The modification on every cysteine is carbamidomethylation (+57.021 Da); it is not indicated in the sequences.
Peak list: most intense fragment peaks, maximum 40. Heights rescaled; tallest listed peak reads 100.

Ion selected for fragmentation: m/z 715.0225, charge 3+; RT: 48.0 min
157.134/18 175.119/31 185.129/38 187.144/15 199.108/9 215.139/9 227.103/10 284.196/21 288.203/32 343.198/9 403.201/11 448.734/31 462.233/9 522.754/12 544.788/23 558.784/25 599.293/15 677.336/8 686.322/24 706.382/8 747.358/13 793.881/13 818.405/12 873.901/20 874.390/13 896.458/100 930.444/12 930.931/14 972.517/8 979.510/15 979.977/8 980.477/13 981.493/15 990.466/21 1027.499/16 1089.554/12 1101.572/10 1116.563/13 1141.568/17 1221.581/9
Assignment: LAVLCHDLGHMPLSHASER, 0.99
Mods: only the fixed ones
Formula: C91H147N29O27S2
Calculated mass: 2142.0463 Da
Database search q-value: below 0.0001
From protein: HD domain protein (MXAN_5950, Q1CZT6)
Protein's organism: Myxococcus xanthus
Fragment annotation:
157.134 → a2
175.119 → y1
185.129 → b2
284.196 → b3
448.734 → y8 2+
462.233 → y4
558.784 → b10 2+
599.293 → y5
686.322 → y6
793.881 → y14 2+
873.901 → y15 2+
896.458 → y8
930.444 → y16 2+
979.510 → b9
979.977 → y17 2+
980.477 → y17 2+ 13C
1027.499 → y9
1116.563 → b10
1221.581 → y11

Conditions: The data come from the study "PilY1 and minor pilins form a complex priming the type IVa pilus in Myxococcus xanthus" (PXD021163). Taxon: Myxococcus xanthus DK 1622. Conditions of this sample: strain: DK1622 derivative. Proteolytic enzyme: trypsin. Note that the instrument was Q Exactive.